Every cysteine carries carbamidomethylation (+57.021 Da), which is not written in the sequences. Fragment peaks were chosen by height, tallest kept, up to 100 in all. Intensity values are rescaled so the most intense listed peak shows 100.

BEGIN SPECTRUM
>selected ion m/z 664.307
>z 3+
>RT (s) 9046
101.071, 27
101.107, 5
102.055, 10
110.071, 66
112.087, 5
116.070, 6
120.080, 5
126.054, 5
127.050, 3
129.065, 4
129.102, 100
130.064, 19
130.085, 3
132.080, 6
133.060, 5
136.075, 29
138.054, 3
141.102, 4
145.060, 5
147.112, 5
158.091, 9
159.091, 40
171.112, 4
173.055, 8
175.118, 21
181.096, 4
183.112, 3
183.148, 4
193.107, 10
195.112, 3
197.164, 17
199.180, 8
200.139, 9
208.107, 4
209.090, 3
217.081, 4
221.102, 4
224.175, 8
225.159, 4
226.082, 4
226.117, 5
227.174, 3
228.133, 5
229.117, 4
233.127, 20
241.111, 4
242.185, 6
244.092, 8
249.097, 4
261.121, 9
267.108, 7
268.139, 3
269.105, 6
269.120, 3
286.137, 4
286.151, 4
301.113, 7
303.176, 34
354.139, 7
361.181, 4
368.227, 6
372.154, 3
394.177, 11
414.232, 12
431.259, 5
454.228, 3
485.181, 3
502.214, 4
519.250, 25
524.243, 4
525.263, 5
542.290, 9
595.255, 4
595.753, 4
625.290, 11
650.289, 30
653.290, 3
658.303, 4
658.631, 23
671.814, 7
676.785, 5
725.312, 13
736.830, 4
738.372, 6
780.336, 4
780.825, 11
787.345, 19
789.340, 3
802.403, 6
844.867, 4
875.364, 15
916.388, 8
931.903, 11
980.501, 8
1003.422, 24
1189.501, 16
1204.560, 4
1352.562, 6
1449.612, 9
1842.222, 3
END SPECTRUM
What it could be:
  KLGDQPYWSEHMSEQR (99%)
Modifications: none
Elemental formula: C86H127N25O28S
Backbone bonds with an ion: 13 of 15
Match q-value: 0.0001
Neutral mass: 1989.899 Da
Order not shown by the fragments: G3-D4, S13-E14
Peak annotations: 101.071 Imm-Q, 101.107 a_1, 102.055 Imm-E, 110.071 Imm-H, 112.087 Imm-R-NH3, 136.075 Imm-Y, 141.102 b_3-H2O^2, 145.060 internal-GD-CO, 158.091 y_1-NH3, 159.091 Imm-W, 171.112 internal-LG, 173.055 internal-GD, 175.118 y_1, 217.081 internal-SE, 224.175 b_2-H2O, 225.159 b_2-NH3, 226.117 internal-QP, 233.127 internal-PY-CO, 241.111 internal-HM-CO, 242.185 b_2, 244.092 internal-DQ, 249.097 internal-EH-H2O, 261.121 internal-PY, 267.108 internal-EH, 269.105 internal-HM, 286.137 internal-LGD, 286.151 y_2-NH3, 301.113 internal-GDQ, 303.176 y_2, 354.139 internal-SEH, 394.177 y_6^2, 414.232 b_4, 485.181 internal-SEHM, 502.214 y_8^2, 519.250 y_4, 525.263 b_5-NH3, 542.290 b_5, 595.255 y_9^2, 595.753 y_9^2 isotope, 650.289 y_5, 658.303 precursor-H2O^3, 658.631 precursor-NH3^3, 676.785 y_10^2, 725.312 y_11^2, 736.830 b_12^2, 780.825 y_12-NH3^2, 787.345 y_6, 789.340 y_12^2, 802.403 b_7, 844.867 b_14^2, 875.364 y_14^2, 916.388 y_7, 931.903 y_15^2, 1003.422 y_8, 1189.501 y_9, 1204.560 b_10, 1352.562 y_10, 1449.612 y_11

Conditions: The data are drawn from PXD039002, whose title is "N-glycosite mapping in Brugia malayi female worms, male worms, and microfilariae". Sample: Brugia malayi. Experimental condition: material: whole worms; time: adult male; treatment: PNGase F deglycosylation in 18O water; extract: total tryptic peptides (no enrichment). The digest was prepared with trypsin. Mass spectrometer used: Q Exactive.